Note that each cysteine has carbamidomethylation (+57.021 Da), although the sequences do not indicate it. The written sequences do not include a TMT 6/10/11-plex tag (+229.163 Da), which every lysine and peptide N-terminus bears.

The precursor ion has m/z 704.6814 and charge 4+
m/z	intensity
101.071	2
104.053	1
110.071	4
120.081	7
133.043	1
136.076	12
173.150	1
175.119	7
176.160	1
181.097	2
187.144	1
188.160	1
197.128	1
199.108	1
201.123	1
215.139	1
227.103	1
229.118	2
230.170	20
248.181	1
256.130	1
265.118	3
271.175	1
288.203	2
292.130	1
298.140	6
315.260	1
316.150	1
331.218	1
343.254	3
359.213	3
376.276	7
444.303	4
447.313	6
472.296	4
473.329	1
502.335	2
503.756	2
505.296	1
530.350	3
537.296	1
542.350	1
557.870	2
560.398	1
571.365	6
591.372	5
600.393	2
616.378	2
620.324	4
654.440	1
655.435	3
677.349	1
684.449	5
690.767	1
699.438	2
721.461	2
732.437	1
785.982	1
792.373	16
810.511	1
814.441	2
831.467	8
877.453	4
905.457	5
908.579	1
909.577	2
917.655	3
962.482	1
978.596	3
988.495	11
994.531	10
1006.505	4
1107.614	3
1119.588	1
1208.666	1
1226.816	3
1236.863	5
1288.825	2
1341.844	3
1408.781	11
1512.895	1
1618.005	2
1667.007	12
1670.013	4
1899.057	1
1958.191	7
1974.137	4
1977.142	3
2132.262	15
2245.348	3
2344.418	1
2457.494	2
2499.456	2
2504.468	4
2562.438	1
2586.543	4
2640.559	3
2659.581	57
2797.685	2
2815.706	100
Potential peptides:
1. EIVLPMEKEIEELKAK (very likely, 90%)
Modifications: only the fixed ones; Monoisotopic mass: 2814.6952 Da; Mass error: +0.5 ppm; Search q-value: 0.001; Species: Homo sapiens; Observed mass: 2814.696 Da
Ions assigned: 104.05 (immonium M), 230.17 (tag ion), 331.22 (a1), 359.21 (b1), 376.28 (y1), 444.30 (a2), 447.31 (y2), 472.30 (b2), 571.37 (b3), 684.45 (b4), 917.66 (y4), 1288.83 (y7), 1899.06 (b12), 2132.26 (y12), 2245.35 (y13), 2344.42 (y14), 2457.49 (y15), 2815.71 (p)

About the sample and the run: Material from Homo sapiens was analysed. Sample conditions: material: esophageal biopsy; multiplexed: Barrett's esophagus, paired adjacent normal and non-Barrett's control biopsies. Digestion enzyme: trypsin. Instrument: Q Exactive HF-X. The peak lists were processed by MaxQuant, which moves fragments of known charge to their 1+ m/z.